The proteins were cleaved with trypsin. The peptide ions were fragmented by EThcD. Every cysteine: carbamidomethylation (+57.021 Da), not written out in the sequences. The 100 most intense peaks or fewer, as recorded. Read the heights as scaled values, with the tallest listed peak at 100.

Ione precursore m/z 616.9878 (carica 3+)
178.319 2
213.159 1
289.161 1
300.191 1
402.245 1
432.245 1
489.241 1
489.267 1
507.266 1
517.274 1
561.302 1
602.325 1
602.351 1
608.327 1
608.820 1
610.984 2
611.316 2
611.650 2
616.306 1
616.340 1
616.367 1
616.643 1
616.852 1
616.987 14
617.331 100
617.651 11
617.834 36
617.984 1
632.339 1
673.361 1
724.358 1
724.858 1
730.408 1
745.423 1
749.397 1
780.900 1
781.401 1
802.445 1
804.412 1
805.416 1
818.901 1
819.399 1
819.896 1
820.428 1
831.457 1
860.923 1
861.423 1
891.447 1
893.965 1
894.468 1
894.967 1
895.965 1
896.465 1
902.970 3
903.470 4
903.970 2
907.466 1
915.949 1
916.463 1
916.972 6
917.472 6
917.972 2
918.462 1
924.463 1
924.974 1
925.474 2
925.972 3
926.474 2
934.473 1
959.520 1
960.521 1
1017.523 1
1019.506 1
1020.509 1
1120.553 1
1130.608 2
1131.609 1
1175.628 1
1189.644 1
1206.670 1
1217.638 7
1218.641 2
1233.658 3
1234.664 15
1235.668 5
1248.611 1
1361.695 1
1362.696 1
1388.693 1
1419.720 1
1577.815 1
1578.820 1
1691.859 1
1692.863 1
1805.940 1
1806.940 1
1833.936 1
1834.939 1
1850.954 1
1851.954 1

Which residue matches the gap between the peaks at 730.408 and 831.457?
The spacing comes out at 101.049. That corresponds to threonine (T), residue mass 101.048.

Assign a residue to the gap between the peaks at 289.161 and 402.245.
The peaks are 113.084 apart, matching leucine or isoleucine (L/I) with residue mass 113.084.

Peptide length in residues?
Its length is 17 residues.

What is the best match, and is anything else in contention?
* VLDSGLQTQASSM[Oxidation]LLNR (99%)

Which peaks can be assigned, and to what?
213.159	b2
289.161	y2
300.191	a3
402.245	y3
432.245	c4
489.267	c5
602.351	c6
610.984	prec-18^3
611.316	prec-18^3 M+1
611.650	prec-18^3 M+2
616.987	prec^3
730.408	c7
749.397	y6
818.901	y15^2
819.399	y7-17
831.457	c8
891.447	z8
907.466	y8
924.974	prec^2
925.474	prec^2 M+1
925.972	prec^2 M+2
926.474	prec^2 M+3
959.520	c9
960.521	c9 M+1
1017.523	y9-18
1019.506	z9
1020.509	z9+1
1120.553	z10
1248.611	z11
1361.695	z12
1362.696	z12+1
1419.720	z13+1
1577.815	c15
1578.820	c15 M+1
1691.859	c16
1692.863	c16 M+1
Likely co-fragmented peptide: SLVNFAIGEQR/2 at m/z 617.33, with y4 489.241, b5 561.302, y5 602.325, b6 632.339, y6 673.361, b7 745.423, b8 802.445, y7 820.428, y8 934.473